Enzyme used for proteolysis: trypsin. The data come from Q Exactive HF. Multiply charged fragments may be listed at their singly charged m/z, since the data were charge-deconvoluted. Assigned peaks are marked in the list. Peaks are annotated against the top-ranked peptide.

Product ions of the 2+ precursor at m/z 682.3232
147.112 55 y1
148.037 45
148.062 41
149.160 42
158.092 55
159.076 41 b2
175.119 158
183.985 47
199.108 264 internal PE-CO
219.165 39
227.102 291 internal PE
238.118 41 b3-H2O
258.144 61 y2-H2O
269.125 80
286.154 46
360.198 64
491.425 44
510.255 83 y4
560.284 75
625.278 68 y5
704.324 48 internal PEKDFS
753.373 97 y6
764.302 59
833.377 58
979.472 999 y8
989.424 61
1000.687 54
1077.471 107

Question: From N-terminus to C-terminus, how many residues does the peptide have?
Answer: Length: 12 residues.

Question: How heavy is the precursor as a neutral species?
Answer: 1362.632 Da, where the mass equals 2 times (m/z − 1.00728).

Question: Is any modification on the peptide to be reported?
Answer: The answer is no.

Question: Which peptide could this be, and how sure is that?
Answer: ASPEPEKDFSEK
Confidence: 0.99

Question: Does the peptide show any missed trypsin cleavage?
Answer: Number missed: 1, directly after K7.

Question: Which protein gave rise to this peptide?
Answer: MYND-type zinc finger-containing chromatin reader ZMYND8 (ZMYND8, Q9ULU4), residues 667 to 678.

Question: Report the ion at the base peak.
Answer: m/z 979.472, ion y8, the last 8 residues (PEKDFSEK), charge 1+.

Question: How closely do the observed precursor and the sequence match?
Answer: With a calculated m/z of 682.3224, the error comes to +1.1 ppm.